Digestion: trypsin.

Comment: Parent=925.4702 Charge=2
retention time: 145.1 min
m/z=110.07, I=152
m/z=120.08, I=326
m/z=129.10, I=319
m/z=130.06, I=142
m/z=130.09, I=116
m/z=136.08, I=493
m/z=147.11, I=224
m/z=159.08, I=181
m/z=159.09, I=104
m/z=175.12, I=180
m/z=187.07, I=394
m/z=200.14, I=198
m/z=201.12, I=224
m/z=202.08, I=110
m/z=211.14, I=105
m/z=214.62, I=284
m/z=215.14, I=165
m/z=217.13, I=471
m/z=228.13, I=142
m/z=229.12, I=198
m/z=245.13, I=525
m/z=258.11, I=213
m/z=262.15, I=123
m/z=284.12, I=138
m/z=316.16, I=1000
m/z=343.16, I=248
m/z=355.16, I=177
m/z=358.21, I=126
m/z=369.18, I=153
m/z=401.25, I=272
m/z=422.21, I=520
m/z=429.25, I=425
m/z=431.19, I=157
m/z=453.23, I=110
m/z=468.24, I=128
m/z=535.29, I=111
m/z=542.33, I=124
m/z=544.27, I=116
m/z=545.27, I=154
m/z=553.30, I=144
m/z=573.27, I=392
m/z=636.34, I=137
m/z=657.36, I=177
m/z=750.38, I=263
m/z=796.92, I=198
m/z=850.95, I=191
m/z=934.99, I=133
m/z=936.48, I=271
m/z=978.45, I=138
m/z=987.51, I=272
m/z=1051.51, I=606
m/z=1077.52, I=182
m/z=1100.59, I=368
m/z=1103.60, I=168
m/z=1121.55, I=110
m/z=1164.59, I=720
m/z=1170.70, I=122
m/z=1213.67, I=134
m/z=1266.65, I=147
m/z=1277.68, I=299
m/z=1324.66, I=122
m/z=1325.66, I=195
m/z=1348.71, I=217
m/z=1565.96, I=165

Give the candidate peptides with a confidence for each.
1) DAAPFAILDSINTVM(ox)QK (near certain)

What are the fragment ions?
120.08 imm(F); 129.10 y1-H2O; 130.09 y1-NH3; 147.11 y1; 159.08 a2; 187.07 b2; 258.11 b3; 316.16 int APF; 355.16 b4; 358.21 y3-CH4SO; 422.21 y3; 429.25 int PFAI; 542.33 int PFAIL; 545.27 a6; 573.27 b6; 657.36 int PFAILD; 796.92 y14 2+; 936.48 y8; 987.51 y9-CH4SO; 1051.51 y9; 1100.59 y10-CH4SO; 1164.59 y10; 1213.67 y11-CH4SO; 1277.68 y11; 1348.71 y12

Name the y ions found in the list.
y1, y3, y8, y9, y10, y11, y12 and y14.

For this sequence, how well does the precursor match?
The theoretical m/z is 925.4719, which gives an error of -1.8 ppm.

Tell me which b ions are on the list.
b2, b3, b4 and b6.